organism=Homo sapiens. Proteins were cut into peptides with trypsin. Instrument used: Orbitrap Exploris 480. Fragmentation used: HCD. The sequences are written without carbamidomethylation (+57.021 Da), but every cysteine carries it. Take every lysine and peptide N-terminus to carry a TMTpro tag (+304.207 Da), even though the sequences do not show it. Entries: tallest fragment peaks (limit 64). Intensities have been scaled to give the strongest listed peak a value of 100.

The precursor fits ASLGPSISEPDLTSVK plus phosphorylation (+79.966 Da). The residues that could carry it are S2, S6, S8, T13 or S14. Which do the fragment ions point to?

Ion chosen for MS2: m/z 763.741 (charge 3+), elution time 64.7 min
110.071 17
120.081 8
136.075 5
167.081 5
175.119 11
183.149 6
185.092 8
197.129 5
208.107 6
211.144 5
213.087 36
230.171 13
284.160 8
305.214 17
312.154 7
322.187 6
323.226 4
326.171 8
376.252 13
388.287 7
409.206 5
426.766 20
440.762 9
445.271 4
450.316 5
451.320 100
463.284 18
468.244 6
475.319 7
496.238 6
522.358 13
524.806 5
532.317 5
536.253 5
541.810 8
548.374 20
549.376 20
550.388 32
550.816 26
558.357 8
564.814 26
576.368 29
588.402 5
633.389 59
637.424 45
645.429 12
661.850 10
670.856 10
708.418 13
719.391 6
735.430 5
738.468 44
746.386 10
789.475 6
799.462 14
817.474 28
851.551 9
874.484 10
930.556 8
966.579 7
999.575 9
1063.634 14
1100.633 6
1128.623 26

Judged by b6 at 817.474 and b7 at 930.556, the fit is to S8 and not to S6. A fit to y4 at 738.468, y5 at 851.551 and y7 at 1063.634 is obtained with S8 and not with T13. Ion(s) b3 at 576.368, b4 at 633.389 and b6 at 817.474: match for S8, no match for S2. The site is S8: ASLGPSIS(+79.97)EPDLTSVK.

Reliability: probable, 90%
Interpreted peaks: int(PS-H2O) 167.081 | int(PS) 185.092 | int(PD) 213.087 | whole tag 305.214 | int(PDL) 326.171 | b1 376.252 | b2-H2O 445.271 | y1 451.320 | b2 463.284 | y7++ 532.317 | a3 548.374 | y2 550.388 | b3-H2O 558.357 | b3 576.368 | b4 633.389 | y3 637.424 | y4 738.468 | a6 789.475 | b6-H2O 799.462 | b6 817.474 | y5 851.551 | b7 930.556 | y6 966.579 | b8-H3PO4 999.575 | y7 1063.634 | b9-H3PO4 1128.623